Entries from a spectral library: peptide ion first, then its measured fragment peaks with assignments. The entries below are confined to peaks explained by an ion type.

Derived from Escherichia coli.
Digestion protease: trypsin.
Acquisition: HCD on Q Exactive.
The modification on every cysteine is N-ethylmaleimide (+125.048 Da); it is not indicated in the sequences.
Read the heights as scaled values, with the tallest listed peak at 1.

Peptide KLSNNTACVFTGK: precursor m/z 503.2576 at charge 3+
[120.081]=0.24 (immonium F)
[129.102]=1.00 (y1-H2O)
[130.087]=0.33 (y1-NH3)
[147.113]=0.34 (y1)
[186.123]=0.09 (y2-H2O)
[204.134]=0.34 (y2)
[305.182]=0.61 (y3)
[426.233]=0.08 (b4-NH3)
[434.240]=0.09 (y4-H2O)
[452.251]=0.39 (y4)
[540.279]=0.11 (b5-NH3)
[551.318]=0.10 (y5)
[557.299]=0.07 (b5)
[850.411]=0.07 (y7)
Est. probability: 99%

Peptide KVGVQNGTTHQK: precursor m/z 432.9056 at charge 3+
[101.071]=0.21 (immonium Q)
[110.071]=0.35 (immonium H)
[129.102]=1.00 (y1-H2O)
[130.087]=0.09 (y1-NH3)
[147.113]=0.08 (y1)
[258.145]=0.10 (y2-NH3)
[275.171]=0.09 (y2)
[384.264]=0.08 (b4)
[412.229]=0.11 (y3)
[671.352]=0.09 (y6)
[785.386]=0.08 (y7)
[896.416]=0.06 (y8-NH3)
Est. probability: 99%

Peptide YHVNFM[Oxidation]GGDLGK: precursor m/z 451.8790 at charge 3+
[110.071]=0.42 (immonium H)
[120.081]=1.00 (immonium F)
[129.102]=0.50 (y1-H2O)
[130.086]=0.22 (y1-NH3)
[136.076]=0.49 (immonium Y)
[147.113]=0.23 (y1)
[186.124]=0.17 (y2-H2O)
[204.134]=0.71 (y2)
[230.078]=0.19 (internal GGD)
[273.135]=0.08 (a2)
[301.129]=0.58 (b2)
[317.220]=0.38 (y3)
[400.197]=0.24 (b3)
[486.242]=0.05 (a4)
[489.266]=0.06 (y5)
[514.243]=0.31 (b4)
[546.287]=0.66 (y6)
[633.312]=0.06 (a5)
[661.308]=0.35 (b5)
Est. probability: 99%